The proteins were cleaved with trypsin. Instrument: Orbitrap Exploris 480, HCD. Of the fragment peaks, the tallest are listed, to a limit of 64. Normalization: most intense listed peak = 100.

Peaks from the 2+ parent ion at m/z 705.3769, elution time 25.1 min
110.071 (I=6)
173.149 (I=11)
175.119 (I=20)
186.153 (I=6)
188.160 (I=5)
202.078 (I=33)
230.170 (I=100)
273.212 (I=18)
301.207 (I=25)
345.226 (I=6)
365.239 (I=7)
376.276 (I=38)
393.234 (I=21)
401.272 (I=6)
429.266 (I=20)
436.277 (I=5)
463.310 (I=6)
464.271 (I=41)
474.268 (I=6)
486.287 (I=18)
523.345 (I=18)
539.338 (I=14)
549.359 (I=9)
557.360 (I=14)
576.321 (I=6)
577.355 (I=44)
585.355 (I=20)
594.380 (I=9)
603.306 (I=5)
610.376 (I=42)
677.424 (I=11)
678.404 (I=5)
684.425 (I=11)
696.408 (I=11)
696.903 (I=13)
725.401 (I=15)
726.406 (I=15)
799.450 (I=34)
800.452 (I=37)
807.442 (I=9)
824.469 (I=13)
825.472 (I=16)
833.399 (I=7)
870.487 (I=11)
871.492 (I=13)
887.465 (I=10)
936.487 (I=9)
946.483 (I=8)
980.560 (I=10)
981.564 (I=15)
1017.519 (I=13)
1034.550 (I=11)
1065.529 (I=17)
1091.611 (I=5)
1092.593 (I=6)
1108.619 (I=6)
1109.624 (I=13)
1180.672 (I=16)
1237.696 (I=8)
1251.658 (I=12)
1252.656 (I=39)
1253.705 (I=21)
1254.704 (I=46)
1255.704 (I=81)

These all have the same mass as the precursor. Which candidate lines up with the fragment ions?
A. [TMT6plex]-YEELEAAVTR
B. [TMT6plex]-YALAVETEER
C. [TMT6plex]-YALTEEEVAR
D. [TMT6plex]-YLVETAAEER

Option: C; peptide: [TMT6plex]-YALTEEEVAR.

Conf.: almost certain
Labelled peaks:
y1: 175.119
tag ion: 230.170
y3: 345.226
a1: 365.239
b1: 393.234
a2: 436.277
b2: 464.271
y4: 474.268
a3: 549.359
b3: 577.355
y5: 603.306
b4: 678.404
b5: 807.442
y7: 833.399
b6: 936.487
y8: 946.483
y9: 1017.519
b7: 1065.529